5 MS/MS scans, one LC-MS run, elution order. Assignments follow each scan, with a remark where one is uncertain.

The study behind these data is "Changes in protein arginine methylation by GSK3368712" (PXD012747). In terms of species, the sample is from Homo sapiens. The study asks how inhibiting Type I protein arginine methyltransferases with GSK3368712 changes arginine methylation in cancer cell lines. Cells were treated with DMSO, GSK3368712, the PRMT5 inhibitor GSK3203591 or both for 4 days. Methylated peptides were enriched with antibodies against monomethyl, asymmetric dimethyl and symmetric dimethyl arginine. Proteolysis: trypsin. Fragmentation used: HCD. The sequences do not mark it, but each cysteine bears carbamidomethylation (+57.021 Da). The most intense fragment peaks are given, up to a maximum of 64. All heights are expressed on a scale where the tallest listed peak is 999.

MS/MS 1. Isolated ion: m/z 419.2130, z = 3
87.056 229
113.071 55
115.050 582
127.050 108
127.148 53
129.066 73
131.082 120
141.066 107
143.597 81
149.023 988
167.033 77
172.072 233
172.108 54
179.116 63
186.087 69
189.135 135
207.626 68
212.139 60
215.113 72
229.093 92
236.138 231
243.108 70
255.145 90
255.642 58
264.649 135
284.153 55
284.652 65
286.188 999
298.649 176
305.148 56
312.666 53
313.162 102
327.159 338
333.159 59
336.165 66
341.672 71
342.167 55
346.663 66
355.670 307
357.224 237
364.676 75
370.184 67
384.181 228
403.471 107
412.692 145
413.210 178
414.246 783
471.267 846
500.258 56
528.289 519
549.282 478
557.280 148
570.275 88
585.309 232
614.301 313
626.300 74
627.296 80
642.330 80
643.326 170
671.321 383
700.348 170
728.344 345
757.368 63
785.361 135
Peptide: GTGR[+14.0157]GGGGGGGGGAPR[+14.0157]
How sure: 0.85
Competing matches: something unlisted 0.15
Ion assignments:
87.056 229 internal GG-CO
113.071 55 n/a
115.050 582 internal GG
127.050 108 n/a
127.148 53 n/a
129.066 73 internal GA
131.082 120 a2
141.066 107 b2-H2O
143.597 81 y2(2+)
149.023 988 n/a
167.033 77 n/a
172.072 233 internal GGG
172.108 54 y1-NH3
179.116 63 y3(2+)
186.087 69 internal GGA
189.135 135 y1
207.626 68 y4(2+)
212.139 60 n/a
215.113 72 n/a
229.093 92 internal GGGG
236.138 231 y5(2+)
243.108 70 internal GGGA
255.145 90 n/a
255.642 58 n/a
264.649 135 y6(2+)
284.153 55 n/a
284.652 65 n/a
286.188 999 y2
298.649 176 b8-H2O(2+)
305.148 56 n/a
312.666 53 n/a
313.162 102 n/a
327.159 338 b9-H2O(2+)
333.159 59 n/a
336.165 66 b9(2+)
341.672 71 n/a
342.167 55 n/a
346.663 66 n/a
355.670 307 b10-H2O(2+)
357.224 237 y3
364.676 75 b10(2+)
370.184 67 n/a
384.181 228 b11-H2O(2+)
403.471 107 n/a
412.692 145 b12-H2O(2+)
413.210 178 prec-H2O(3+)
414.246 783 y4
471.267 846 y5
500.258 56 b6
528.289 519 y6
549.282 478 y14(2+)
557.280 148 b7
570.275 88 n/a
585.309 232 y7
614.301 313 b8
626.300 74 n/a
627.296 80 n/a
642.330 80 y8
643.326 170 a9
671.321 383 b9
700.348 170 a10
728.344 345 b10
757.368 63 a11
785.361 135 b11

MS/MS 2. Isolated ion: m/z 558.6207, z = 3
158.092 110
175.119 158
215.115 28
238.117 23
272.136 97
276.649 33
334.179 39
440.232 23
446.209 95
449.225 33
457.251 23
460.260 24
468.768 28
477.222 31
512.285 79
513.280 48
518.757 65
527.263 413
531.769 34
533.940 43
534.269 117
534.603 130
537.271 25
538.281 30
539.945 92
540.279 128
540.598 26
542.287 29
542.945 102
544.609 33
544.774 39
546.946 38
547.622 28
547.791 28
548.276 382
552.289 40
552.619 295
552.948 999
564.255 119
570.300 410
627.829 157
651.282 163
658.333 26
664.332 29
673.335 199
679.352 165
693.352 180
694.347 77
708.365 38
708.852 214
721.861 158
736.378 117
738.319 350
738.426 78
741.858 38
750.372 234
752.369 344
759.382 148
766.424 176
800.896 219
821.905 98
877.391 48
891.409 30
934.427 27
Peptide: R[+14.0157]SAPSGPVR[+14.0157]SSSGMGGR
How sure: 0.90
Ion assignments:
158.092 110 y1-NH3
175.119 158 y1
215.115 28 y2-NH3
238.117 23 n/a
272.136 97 y3-NH3
276.649 33 b6-H2O(2+)
334.179 39 b7(2+)
440.232 23 n/a
446.209 95 y9-NH3(2+)
449.225 33 y14(3+)
457.251 23 n/a
460.260 24 b9-NH3(2+)
468.768 28 b9(2+)
477.222 31 y5
512.285 79 b10(2+)
513.280 48 b5
518.757 65 n/a
527.263 413 n/a
531.769 34 n/a
533.940 43 n/a
534.269 117 n/a
534.603 130 n/a
537.271 25 n/a
538.281 30 n/a
539.945 92 n/a
540.279 128 n/a
540.598 26 n/a
542.287 29 n/a
542.945 102 n/a
544.609 33 n/a
544.774 39 n/a
546.946 38 n/a
547.622 28 n/a
547.791 28 n/a
548.276 382 n/a
552.289 40 b6-H2O
552.619 295 prec-H2O(3+)
552.948 999 prec-NH3(3+)
564.255 119 y6
570.300 410 b6
627.829 157 b13(2+)
651.282 163 y7
658.333 26 n/a
664.332 29 y14-H2O(2+)
673.335 199 y14(2+)
679.352 165 n/a
693.352 180 b14(2+)
694.347 77 n/a
708.365 38 n/a
708.852 214 y15(2+)
721.861 158 b15(2+)
736.378 117 n/a
738.319 350 y8
738.426 78 a8
741.858 38 b16-NH3(2+)
750.372 234 b16(2+)
752.369 344 y16(2+)
759.382 148 n/a
766.424 176 b8
800.896 219 n/a
821.905 98 n/a
877.391 48 n/a
891.409 30 y9-NH3
934.427 27 n/a

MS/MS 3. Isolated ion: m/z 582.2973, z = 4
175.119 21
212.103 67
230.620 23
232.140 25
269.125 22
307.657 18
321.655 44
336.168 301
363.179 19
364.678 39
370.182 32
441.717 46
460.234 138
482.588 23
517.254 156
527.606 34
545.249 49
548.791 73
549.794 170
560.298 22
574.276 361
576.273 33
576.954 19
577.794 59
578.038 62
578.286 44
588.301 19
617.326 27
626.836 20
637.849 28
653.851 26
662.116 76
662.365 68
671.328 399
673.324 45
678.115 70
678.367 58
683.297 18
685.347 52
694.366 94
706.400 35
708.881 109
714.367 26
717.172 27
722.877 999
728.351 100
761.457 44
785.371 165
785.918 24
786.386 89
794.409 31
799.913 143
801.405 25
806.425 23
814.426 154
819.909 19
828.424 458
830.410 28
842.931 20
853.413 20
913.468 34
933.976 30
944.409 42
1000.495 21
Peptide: EGR[+14.0157]GMPPPLR[+14.0157]GGPGGPGGPGGPMGR
How sure: 0.80
Competing matches: something unlisted 0.20
Ion assignments:
175.119 21 y1
212.103 67 internal GGP
230.620 23 y4(2+)
232.140 25 y2
269.125 22 internal GGPG
307.657 18 n/a
321.655 44 b6(2+)
336.168 301 y7(2+)
363.179 19 y3
364.678 39 y8(2+)
370.182 32 b7(2+)
441.717 46 y10(2+)
460.234 138 y4
482.588 23 n/a
517.254 156 y5
527.606 34 n/a
545.249 49 b5
548.791 73 n/a
549.794 170 n/a
560.298 22 n/a
574.276 361 y6
576.273 33 n/a
576.954 19 n/a
577.794 59 prec-H2O(4+)
578.038 62 prec-NH3(4+)
578.286 44 prec-NH3(4+) iso1
588.301 19 n/a
617.326 27 b12(2+)
626.836 20 n/a
637.849 28 n/a
653.851 26 n/a
662.116 76 n/a
662.365 68 n/a
671.328 399 y7
673.324 45 n/a
678.115 70 n/a
678.367 58 n/a
683.297 18 n/a
685.347 52 n/a
694.366 94 b14(2+)
706.400 35 n/a
708.881 109 n/a
714.367 26 b15-NH3(2+)
717.172 27 n/a
722.877 999 b15(2+)
728.351 100 y8
761.457 44 n/a
785.371 165 y9
785.918 24 n/a
786.386 89 n/a
794.409 31 y18(2+)
799.913 143 b17(2+)
801.405 25 n/a
806.425 23 n/a
814.426 154 n/a
819.909 19 b18-NH3(2+)
828.424 458 b18(2+)
830.410 28 n/a
842.931 20 y19(2+)
853.413 20 n/a
913.468 34 n/a
933.976 30 b21(2+)
944.409 42 n/a
1000.495 21 n/a

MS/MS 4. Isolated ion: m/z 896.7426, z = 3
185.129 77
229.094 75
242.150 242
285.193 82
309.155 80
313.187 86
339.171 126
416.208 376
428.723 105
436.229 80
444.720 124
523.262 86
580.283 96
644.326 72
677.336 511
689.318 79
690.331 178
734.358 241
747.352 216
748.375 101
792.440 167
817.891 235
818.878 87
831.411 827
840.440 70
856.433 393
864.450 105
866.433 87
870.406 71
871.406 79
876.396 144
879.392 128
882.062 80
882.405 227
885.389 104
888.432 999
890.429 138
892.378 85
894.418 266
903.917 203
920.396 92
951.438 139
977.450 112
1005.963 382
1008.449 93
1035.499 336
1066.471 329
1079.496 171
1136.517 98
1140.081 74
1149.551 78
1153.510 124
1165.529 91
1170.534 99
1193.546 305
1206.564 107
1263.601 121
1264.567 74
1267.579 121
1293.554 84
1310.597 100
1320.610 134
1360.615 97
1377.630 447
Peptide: no peptide assigned

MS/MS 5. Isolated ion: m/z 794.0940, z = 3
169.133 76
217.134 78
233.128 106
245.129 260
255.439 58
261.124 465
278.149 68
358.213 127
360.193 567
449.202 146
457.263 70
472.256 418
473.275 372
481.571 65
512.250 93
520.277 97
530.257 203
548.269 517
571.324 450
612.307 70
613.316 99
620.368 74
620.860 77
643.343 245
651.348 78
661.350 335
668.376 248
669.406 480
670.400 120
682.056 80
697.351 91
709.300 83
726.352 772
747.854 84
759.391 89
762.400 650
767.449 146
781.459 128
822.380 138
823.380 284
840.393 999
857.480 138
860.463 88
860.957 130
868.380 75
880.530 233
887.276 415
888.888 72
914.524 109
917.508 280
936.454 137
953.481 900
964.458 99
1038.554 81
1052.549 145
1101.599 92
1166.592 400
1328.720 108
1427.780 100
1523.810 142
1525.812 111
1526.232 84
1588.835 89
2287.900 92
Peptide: TSPYVLPVPFLNVLNGGSHAGGAL
How sure: 0.90
Ion assignments:
169.133 76 n/a
217.134 78 internal PF-CO
233.128 106 internal PY-CO
245.129 260 internal PF
255.439 58 n/a
261.124 465 internal PY
278.149 68 n/a
358.213 127 internal PFL
360.193 567 internal PYV
449.202 146 b4
457.263 70 n/a
472.256 418 internal PFLN
473.275 372 internal PYVL
481.571 65 n/a
512.250 93 n/a
520.277 97 a5
530.257 203 b5-H2O
548.269 517 b5
571.324 450 internal PFLNV
612.307 70 y7
613.316 99 n/a
620.368 74 n/a
620.860 77 n/a
643.343 245 b6-H2O
651.348 78 n/a
661.350 335 b6
668.376 248 internal PVPFLN
669.406 480 n/a
670.400 120 n/a
682.056 80 n/a
697.351 91 n/a
709.300 83 n/a
726.352 772 y9
747.854 84 n/a
759.391 89 n/a
762.400 650 y16(2+)
767.449 146 n/a
781.459 128 n/a
822.380 138 y10-H2O
823.380 284 y10-NH3
840.393 999 y10
857.480 138 b8
860.463 88 y18(2+)
860.957 130 y18(2+) iso1
868.380 75 n/a
880.530 233 n/a
887.276 415 n/a
888.888 72 n/a
914.524 109 n/a
917.508 280 n/a
936.454 137 y11-NH3
953.481 900 y11
964.458 99 n/a
1038.554 81 n/a
1052.549 145 y12
1101.599 92 b10
1166.592 400 y13
1328.720 108 b12
1427.780 100 b13
1523.810 142 y16
1525.812 111 n/a
1526.232 84 n/a
1588.835 89 n/a
2287.900 92 n/a